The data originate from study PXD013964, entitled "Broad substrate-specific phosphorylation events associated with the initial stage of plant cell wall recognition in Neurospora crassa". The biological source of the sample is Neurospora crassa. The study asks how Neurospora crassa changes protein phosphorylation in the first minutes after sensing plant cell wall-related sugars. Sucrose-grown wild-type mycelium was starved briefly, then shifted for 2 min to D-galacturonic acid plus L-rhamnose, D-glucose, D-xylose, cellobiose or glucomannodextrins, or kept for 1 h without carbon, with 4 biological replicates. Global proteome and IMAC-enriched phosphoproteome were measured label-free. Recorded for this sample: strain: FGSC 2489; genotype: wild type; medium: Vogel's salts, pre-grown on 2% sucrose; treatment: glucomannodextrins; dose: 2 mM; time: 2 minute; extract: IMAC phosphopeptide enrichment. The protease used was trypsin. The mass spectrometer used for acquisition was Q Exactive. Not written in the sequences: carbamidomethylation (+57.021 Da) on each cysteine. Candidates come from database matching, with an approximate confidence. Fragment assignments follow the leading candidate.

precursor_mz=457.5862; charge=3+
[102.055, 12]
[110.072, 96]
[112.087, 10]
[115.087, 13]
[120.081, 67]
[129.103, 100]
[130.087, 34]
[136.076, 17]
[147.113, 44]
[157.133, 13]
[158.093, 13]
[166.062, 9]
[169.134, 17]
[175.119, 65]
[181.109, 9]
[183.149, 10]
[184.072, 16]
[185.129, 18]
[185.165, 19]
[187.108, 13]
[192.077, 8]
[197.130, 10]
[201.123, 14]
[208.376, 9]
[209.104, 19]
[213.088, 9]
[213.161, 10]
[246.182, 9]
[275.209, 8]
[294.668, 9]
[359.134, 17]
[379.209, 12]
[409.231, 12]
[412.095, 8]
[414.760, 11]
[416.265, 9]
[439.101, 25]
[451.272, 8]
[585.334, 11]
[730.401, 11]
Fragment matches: y1+ +R = 175.119; y3+ +FG = 379.209; y1-NH3+ = 158.093; imm(E) = 102.055; imm(R-NH3) = 112.087; imm(F) = 120.081
Hits:
1. KLPVPDENVFGR [60%]